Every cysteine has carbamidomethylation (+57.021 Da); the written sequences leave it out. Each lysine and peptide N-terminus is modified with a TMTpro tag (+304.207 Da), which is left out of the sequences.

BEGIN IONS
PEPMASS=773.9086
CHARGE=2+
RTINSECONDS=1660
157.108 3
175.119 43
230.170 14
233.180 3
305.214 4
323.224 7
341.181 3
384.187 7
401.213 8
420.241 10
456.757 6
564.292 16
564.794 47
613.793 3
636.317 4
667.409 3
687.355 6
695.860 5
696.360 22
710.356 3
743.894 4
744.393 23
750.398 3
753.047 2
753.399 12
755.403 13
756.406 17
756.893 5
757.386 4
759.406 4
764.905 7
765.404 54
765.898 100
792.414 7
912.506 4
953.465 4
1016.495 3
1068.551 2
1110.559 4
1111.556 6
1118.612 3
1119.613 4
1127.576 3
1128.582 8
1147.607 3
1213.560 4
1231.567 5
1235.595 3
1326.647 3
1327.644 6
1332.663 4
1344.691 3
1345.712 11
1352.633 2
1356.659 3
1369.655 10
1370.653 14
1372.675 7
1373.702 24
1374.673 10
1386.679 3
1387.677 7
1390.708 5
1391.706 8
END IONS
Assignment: DSERPSGIPER
Posterior probability: 98%
Mods: only the fixed ones
Matched intensity: 20%
Cleavages seen: 5 of 10
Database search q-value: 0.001
Precursor neutral mass: 1545.803 Da
Peaks accounted for: 157.108 (y1-H2O), 175.119 (y1), 305.214 (whole tag), 384.187 (y3-NH3), 401.213 (y3), 420.241 (b1), 564.292 (y10(2+)), 636.317 (b3), 755.403 (y7), 764.905 (precursor-H2O(2+)), 792.414 (b4), 1016.495 (b7-NH3), 1110.559 (y10-NH3), 1127.576 (y10)

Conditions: Species sampled: Homo sapiens. The enzyme used for digestion was trypsin. MS/MS on Orbitrap Exploris 480, fragmentation by HCD.